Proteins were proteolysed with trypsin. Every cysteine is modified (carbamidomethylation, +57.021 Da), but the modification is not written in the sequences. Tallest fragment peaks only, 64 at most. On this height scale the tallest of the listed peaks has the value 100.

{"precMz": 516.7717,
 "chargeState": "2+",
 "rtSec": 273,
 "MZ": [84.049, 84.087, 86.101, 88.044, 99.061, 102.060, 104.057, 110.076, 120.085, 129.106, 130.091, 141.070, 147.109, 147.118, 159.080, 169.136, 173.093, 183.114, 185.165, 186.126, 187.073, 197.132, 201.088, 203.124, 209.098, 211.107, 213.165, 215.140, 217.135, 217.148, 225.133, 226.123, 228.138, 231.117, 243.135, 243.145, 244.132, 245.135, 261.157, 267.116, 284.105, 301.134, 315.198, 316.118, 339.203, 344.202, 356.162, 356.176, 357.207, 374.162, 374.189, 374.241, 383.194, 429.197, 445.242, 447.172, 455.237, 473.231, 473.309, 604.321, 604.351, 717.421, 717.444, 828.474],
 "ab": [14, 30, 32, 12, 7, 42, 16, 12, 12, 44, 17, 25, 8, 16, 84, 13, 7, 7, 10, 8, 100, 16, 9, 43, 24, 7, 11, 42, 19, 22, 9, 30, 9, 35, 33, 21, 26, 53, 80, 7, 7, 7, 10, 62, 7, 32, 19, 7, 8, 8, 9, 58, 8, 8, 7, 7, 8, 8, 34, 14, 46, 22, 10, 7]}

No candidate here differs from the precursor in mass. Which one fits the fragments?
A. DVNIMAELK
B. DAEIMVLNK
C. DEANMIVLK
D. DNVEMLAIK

B fits best. In terms of matched b and y ions, the counts are 1 for A, 9 for B, 3 for C and 1 for D.

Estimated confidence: 99%
Peak assignments: [(147.109, "y1+"), (261.157, "y2+"), (374.241, "y3+"), (473.309, "y4+"), (604.351, "y5+"), (717.444, "y6+"), (187.073, "b2+"), (316.118, "b3+"), (429.197, "b4+"), (130.091, "y1-NH3+"), (243.145, "y2-H2O+"), (244.132, "y2-NH3+"), (357.207, "y3-NH3+"), (828.474, "y7-H2O+"), (159.080, "a2+"), (344.202, "int IMV")]